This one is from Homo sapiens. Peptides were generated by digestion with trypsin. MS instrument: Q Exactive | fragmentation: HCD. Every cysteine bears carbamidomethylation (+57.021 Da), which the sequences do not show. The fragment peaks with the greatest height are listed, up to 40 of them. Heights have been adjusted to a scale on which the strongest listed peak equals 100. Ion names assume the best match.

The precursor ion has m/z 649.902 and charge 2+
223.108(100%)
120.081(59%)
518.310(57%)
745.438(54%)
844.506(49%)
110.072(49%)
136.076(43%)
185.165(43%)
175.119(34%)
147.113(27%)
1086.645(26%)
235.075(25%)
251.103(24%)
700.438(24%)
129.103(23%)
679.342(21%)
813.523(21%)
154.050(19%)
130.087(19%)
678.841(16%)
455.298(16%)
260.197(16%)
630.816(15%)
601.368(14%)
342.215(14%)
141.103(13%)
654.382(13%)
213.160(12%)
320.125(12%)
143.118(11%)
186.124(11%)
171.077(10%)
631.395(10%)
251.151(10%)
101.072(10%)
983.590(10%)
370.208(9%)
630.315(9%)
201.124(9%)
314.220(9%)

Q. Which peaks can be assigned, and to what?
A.
120.081,imm. F
518.310,y4
745.438,y6
844.506,y7
185.165,a2
175.119,y1
1086.645,y8
455.298,b3
213.160,b2
631.395,y5

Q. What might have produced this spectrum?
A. LVK(gg)VNIPFVR [0.99]

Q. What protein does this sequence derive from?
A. NFX1-type zinc finger-containing protein 1 (ZNFX1, Q9P2E3), residues 1059 to 1068.